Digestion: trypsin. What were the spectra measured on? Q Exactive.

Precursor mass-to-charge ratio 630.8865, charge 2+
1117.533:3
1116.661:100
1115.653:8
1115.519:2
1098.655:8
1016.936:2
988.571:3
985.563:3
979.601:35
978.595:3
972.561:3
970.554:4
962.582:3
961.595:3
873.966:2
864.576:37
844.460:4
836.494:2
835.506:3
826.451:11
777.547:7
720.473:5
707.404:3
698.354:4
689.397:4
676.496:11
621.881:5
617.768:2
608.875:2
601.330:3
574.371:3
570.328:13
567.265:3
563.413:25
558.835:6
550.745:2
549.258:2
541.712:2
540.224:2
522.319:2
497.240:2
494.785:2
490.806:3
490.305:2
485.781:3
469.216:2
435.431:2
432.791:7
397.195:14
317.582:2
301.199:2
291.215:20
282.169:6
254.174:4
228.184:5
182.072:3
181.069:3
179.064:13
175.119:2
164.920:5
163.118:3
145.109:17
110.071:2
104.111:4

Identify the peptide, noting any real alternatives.
(+144.10)-HDSTLK(+144.10)K(+144.10) (confident, 99%)

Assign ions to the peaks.
mz,ion
291.215,y1
563.413,y2
676.496,y3
777.547,y4
864.576,y5
432.791,y5 2+
979.601,y6
490.305,y6 2+
282.169,b1
397.195,b2
698.354,b5
970.554,b6
485.781,b6 2+
961.595,y6-H2O
962.582,y6-NH3
567.265,b4-H2O
254.174,a1
621.881,precursor-H2O 2+
574.371,int(STLK(+144.10))
110.071,imm. H
145.109,whole tag
490.806,y6 2+ isotope

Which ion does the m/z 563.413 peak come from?
m/z 563.413: y2, the last 2 residues (KK), charge 1+.

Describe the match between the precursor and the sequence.
Calculated m/z 630.8854 implies an error of +1.7 ppm.

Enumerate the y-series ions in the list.
y1, y2, y3, y4, y5 and y6.